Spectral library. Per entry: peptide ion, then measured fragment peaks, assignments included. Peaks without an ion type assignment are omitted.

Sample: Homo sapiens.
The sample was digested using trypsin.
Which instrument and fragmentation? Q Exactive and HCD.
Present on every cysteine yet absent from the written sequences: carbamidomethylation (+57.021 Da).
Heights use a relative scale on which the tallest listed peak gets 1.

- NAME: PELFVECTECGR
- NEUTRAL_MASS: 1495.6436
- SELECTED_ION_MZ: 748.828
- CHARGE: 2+
m/e | norm. int. | annotation
--- | --- | ---
1157.462 | 0.33 | y9
1010.401 | 0.31 | y8
911.328 | 0.22 | y7
782.293 | 0.36 | y6
340.186 | 0.37 | b3
227.102 | 1.00 | b2
199.107 | 0.46 | a2
175.118 | 0.20 | y1
120.081 | 0.20 | F immonium
How sure: 99%